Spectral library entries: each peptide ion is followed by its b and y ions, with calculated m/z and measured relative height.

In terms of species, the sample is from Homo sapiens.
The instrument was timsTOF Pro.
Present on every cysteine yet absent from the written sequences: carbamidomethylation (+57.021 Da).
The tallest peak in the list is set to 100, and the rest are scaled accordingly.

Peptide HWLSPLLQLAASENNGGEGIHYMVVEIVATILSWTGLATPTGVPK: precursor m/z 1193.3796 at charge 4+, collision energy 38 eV
244.166 / 100 y(2)
343.234 / 51 y(3)
598.356 / 64 y(6)
699.404 / 31 y(7)
714.398 / 62 y(14)^2+
847.482 / 49 b(7)
940.546 / 44 y(10)
1041.594 / 57 y(11)
1088.625 / 44 b(9)
1230.699 / 46 b(11)

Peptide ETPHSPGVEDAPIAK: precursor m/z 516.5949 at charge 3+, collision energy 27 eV
218.150 / 64 y(2)
428.287 / 84 y(4)
465.209 / 13 b(4)
499.324 / 79 y(5)
542.288 / 36 y(11)^2+
552.241 / 36 b(5)
560.749 / 46 b(11)^2+
609.275 / 44 b(12)^2+
610.817 / 71 y(12)^2+
614.351 / 100 y(6)
649.294 / 60 b(6)
659.344 / 26 y(13)^2+
706.315 / 84 b(7)
709.867 / 63 y(14)^2+
743.393 / 47 y(7)
805.384 / 42 b(8)
842.462 / 43 y(8)
899.483 / 26 y(9)
934.427 / 57 b(9)
1049.453 / 46 b(10)
1083.568 / 12 y(11)
1120.491 / 72 b(11)

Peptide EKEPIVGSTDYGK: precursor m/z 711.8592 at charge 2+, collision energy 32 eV
597.324 / 73 b(5)
727.326 / 61 y(7)
826.394 / 90 y(8)
1036.531 / 100 y(10)
1165.573 / 84 y(11)

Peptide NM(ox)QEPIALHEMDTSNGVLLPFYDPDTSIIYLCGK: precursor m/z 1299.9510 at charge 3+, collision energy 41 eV
519.187 / 28 b(4)
640.312 / 44 y(5)
753.396 / 30 y(6)
846.403 / 56 y(14)^2+
866.480 / 68 y(7)
892.883 / 62 b(16)^2+
894.929 / 54 y(15)^2+
942.417 / 27 b(17)^2+
951.471 / 47 y(16)^2+
998.959 / 66 b(18)^2+
1008.013 / 82 y(17)^2+
1055.501 / 100 b(19)^2+
1177.561 / 70 b(21)^2+
1266.640 / 23 y(11)
1294.633 / 52 y(23)^2+
1316.607 / 59 b(23)^2+
1381.667 / 19 y(12)
1516.686 / 32 b(27)^2+

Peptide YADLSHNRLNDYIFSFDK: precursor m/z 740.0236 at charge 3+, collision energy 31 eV
235.108 / 26 b(2)
350.135 / 59 b(3)
409.208 / 31 y(3)
463.219 / 8 b(4)
479.230 / 42 b(8)^2+
496.240 / 39 y(4)
550.251 / 3 b(5)
592.794 / 38 b(10)^2+
643.309 / 28 y(5)
650.307 / 3 b(11)^2+
687.310 / 3 b(6)
709.359 / 29 y(11)^2+
731.839 / 34 b(12)^2+
756.393 / 11 y(6)
766.381 / 60 y(12)^2+
788.381 / 36 b(13)^2+
834.910 / 40 y(13)^2+
861.915 / 28 b(14)^2+
878.426 / 57 y(14)^2+
905.431 / 12 b(15)^2+
919.456 / 16 y(7)
934.968 / 22 y(15)^2+
978.966 / 25 b(16)^2+
992.482 / 100 y(16)^2+
1028.000 / 12 y(17)^2+
1034.483 / 14 y(8)
1036.479 / 15 b(17)^2+
1070.538 / 19 b(9)
1261.610 / 34 y(10)

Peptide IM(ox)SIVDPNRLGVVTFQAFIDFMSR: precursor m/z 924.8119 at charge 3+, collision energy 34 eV
631.305 / 97 y(10)^2+
656.358 / 54 b(12)^2+
675.338 / 100 b(6)
705.892 / 56 b(13)^2+
731.363 / 51 y(12)^2+
768.371 / 52 y(6)
772.391 / 60 b(7)
915.439 / 19 y(7)
929.498 / 46 b(17)^2+
986.476 / 32 y(8)

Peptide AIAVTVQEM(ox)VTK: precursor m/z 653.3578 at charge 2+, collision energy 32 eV
248.160 / 29 y(2)
256.166 / 30 b(3)
347.229 / 39 y(3)
355.234 / 15 b(4)
456.282 / 43 b(5)
494.264 / 16 y(4)
555.350 / 24 b(6)
623.307 / 26 y(5)
683.409 / 13 b(7)
751.365 / 65 y(6)
812.451 / 22 b(8)
850.434 / 57 y(7)
951.482 / 100 y(8)
959.487 / 10 b(9)
1050.550 / 24 y(9)
1058.555 / 12 b(10)
1121.587 / 34 y(10)

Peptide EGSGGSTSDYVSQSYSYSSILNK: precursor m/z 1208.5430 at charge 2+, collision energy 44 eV
261.156 / 100 y(2)
374.240 / 79 y(3)
574.356 / 82 y(5)
661.388 / 65 y(6)
778.285 / 71 b(9)
824.451 / 63 y(7)
1040.417 / 46 b(11)
1376.669 / 34 y(12)